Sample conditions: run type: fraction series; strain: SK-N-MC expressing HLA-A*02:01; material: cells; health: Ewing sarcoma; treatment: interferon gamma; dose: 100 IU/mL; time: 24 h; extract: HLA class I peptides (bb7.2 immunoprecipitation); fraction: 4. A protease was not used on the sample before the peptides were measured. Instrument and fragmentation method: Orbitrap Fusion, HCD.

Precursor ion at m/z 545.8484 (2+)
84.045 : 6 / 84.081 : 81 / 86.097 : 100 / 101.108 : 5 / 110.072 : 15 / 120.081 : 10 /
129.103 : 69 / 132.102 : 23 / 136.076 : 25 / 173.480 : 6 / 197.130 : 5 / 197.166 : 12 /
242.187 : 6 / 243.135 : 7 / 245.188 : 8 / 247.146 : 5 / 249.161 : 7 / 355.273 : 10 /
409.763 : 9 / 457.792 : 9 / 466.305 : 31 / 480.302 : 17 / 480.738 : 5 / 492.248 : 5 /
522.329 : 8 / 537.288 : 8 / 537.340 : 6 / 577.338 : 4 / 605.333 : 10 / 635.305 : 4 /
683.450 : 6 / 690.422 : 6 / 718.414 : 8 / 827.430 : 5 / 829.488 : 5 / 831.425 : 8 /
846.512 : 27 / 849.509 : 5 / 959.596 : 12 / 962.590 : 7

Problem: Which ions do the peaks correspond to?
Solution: 84.045 [immonium E-H2O], 84.081 [immonium K-NH3], 86.097 [immonium L/I], 101.108 [a(1)], 132.102 [y(1)], 136.076 [immonium Y], 242.187 [b(2)], 245.188 [y(2)], 355.273 [b(3)], 480.302 [b(8)²⁺], 492.248 [internal KAEY], 537.288 [y(4)], 537.340 [parent-NH3²⁺], 683.450 [b(6)], 718.414 [y(6)-H2O], 829.488 [b(7)-NH3], 846.512 [b(7)], 849.509 [y(7)], 959.596 [b(8)], 962.590 [y(8)]

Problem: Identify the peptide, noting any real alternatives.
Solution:
1) KLLKAEYIL | 0.90
2) KILFSEKLI | 0.05
The fragments do not clearly separate these candidates.